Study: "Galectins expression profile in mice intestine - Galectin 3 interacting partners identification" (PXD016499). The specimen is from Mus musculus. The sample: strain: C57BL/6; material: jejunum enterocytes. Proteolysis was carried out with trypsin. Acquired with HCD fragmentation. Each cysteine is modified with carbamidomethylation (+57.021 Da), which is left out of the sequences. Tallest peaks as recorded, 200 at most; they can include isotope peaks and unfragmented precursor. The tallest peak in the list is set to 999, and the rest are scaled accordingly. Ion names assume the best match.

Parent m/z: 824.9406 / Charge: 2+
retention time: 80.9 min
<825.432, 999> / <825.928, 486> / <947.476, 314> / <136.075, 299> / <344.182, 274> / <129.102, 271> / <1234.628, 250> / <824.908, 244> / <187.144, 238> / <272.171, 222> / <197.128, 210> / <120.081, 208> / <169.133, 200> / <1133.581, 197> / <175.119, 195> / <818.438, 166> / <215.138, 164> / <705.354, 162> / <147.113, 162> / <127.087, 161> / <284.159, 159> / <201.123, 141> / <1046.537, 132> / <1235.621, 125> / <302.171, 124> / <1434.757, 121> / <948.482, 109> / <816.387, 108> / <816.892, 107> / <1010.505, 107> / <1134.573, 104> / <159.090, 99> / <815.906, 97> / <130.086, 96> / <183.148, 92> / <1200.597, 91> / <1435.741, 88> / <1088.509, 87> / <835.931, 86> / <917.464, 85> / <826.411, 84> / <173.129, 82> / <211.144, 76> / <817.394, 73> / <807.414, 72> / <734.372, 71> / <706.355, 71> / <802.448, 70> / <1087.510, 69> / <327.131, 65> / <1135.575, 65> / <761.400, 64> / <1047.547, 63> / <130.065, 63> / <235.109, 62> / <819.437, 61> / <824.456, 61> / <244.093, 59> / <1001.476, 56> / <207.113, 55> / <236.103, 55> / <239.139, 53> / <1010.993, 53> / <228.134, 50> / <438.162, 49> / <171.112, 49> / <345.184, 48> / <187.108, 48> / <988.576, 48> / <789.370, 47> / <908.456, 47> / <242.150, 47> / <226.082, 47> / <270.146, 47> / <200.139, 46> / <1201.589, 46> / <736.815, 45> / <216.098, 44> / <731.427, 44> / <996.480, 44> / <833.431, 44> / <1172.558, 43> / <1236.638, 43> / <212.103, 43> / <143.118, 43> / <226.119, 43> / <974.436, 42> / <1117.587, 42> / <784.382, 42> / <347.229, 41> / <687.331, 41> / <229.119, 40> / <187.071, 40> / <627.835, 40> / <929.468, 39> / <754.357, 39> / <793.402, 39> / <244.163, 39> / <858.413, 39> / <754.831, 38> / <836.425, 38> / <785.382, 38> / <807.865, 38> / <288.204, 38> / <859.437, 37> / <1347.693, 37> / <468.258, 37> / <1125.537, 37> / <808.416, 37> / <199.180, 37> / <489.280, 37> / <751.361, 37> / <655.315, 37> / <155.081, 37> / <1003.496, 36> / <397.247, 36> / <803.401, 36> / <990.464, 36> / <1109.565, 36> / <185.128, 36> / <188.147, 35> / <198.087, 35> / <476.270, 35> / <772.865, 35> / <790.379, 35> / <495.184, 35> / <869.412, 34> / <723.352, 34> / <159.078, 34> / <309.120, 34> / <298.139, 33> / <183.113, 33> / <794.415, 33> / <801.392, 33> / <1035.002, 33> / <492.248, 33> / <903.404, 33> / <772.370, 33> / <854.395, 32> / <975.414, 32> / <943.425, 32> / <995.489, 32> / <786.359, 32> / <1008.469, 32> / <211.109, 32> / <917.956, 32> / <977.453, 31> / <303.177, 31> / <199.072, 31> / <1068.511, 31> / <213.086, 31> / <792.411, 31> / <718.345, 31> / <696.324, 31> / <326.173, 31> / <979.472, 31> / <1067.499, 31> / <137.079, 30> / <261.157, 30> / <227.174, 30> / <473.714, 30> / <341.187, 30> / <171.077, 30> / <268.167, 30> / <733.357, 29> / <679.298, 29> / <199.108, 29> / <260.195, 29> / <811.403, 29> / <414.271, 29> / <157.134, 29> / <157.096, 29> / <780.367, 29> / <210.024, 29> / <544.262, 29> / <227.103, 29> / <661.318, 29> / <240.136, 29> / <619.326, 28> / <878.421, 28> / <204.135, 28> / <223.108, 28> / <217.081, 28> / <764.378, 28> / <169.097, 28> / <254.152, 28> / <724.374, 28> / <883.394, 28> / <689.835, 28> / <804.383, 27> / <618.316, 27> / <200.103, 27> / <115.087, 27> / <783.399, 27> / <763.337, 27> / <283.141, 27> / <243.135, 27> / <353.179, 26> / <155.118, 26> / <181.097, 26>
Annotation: 175.119 = y1, 288.204 = y2, 489.280 = y4, 618.316 = y5, 705.354 = y6, 818.438 = y7, 947.476 = y8, 1046.537 = y9, 1133.581 = y10, 1234.628 = y11, 1347.693 = y12, 1434.757 = y13, 215.138 = b2, 302.171 = b3, 687.331 = y6-H2O, 929.468 = y8-H2O, 197.128 = b2-H2O, 284.159 = b3-H2O, 397.247 = b4-H2O, 187.144 = a2, 188.147 = a2 iso1, 303.177 = b3 iso1, 706.355 = y6 iso1, 819.437 = y7 iso1, 948.482 = y8 iso1, 1047.547 = y9 iso1
Match: TLSLTSVELSENSLR
Assignment confidence: 99%
Modifications: none
Elemental formula: C69H121N19O27
Precursor mass error: -0.8 ppm
Matched intensity: 22%
Cleavages seen: 12 of 14
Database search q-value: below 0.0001
Source protein: NACHT, LRR and PYD domains-containing protein 6 (Nlrp6, Q91WS2)
Protein positions: 837-851
Protein's organism: Mus musculus
Observed mass: 1647.867 Da
Residues the ladder does not order: T1-L2, N12-S13